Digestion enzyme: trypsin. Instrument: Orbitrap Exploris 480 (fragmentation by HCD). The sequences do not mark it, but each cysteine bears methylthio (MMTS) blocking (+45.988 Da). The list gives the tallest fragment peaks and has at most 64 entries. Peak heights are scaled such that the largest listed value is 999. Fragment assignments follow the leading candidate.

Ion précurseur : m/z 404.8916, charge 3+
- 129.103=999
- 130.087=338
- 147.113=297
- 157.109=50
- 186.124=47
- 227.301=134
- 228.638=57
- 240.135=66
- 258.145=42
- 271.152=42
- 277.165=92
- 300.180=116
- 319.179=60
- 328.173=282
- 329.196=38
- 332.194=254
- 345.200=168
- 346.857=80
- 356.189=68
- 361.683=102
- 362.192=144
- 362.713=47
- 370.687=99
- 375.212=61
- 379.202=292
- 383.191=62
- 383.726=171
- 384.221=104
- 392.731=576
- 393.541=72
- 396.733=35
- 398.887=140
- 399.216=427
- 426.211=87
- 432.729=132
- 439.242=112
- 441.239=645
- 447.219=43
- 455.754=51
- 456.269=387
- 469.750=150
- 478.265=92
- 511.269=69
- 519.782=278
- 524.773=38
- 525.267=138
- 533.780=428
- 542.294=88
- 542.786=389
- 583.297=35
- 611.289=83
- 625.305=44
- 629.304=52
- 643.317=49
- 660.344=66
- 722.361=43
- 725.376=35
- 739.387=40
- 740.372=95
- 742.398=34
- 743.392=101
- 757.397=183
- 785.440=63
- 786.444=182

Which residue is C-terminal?
The residue is lysine (K).

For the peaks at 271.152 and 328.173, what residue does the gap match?
A gap of 57.021 fits glycine (G), residue mass 57.021.

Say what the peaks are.
y1-H2O at 129.103; b9^2 at 441.239; b11^2 at 533.780; precursor-NH3^3 at 399.216; b5 at 456.269; y1-NH3 at 130.087; y1 at 147.113; y7^2 at 379.202; b4 at 328.173; y3 at 332.194; y7 at 757.397; b8^2 at 383.726; b10^2 at 469.750; precursor-H2O^3 at 398.887; b11-NH3^2 at 525.267; b9-NH3^2 at 432.729; a4 at 300.180; b5-NH3 at 439.242; y7-NH3^2 at 370.687; y7-NH3 at 740.372; b6^2 at 277.165; PGRN[Deamidated] internal at 426.211; PGRN[Deamidated]GQ internal at 611.289; y6 at 660.344; b8-NH3^2 at 375.212; b5^2 at 228.638; y6-NH3 at 643.317; GK internal at 186.124; y4 at 447.219; y2-NH3 at 258.145; b3 at 271.152; b11-H2O^2 at 524.773

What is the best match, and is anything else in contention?
RGGGKPGRN[Deamidated]GQK 0.99